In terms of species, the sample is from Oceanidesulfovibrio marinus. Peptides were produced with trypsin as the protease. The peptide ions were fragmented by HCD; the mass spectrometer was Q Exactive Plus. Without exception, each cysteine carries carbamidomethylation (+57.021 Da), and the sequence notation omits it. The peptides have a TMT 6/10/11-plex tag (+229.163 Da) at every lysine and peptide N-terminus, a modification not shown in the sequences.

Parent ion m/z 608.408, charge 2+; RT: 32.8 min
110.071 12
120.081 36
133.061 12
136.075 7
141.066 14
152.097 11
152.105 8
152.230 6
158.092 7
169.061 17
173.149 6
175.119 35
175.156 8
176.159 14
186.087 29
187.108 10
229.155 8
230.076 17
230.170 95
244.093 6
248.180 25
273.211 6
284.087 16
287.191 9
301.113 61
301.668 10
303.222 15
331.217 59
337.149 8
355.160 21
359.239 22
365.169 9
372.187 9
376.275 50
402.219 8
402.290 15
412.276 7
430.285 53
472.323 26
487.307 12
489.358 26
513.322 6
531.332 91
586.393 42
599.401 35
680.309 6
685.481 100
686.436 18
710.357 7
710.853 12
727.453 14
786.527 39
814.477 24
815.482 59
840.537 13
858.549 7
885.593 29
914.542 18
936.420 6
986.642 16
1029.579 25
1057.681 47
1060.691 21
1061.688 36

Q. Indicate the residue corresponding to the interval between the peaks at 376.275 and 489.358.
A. Measured gap 113.083 versus residue mass 113.084: a match to leucine or isoleucine (L/I).

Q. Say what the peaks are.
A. 376.275 = y1 | 489.358 = y2 | 685.481 = y4 | 786.527 = y5 | 885.593 = y6 | 331.217 = b1 | 430.285 = b2 | 531.332 = b3 | 727.453 = b5 | 840.537 = b6 | 412.276 = b2-H2O | 513.322 = b3-H2O | 303.222 = a1 | 402.290 = a2 | 599.401 = precursor-H2O^2 | 230.170 = cleaved tag

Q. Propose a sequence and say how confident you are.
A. TVTPVLK, 98%

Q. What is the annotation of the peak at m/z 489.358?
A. m/z: 489.358 | Ion: y2 | Description: the last 2 residues (LK), charge 1+

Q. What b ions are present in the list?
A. b1, b2, b3, b5 and b6.

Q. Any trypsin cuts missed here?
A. There are none.

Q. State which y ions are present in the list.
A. y1, y2, y4, y5 and y6.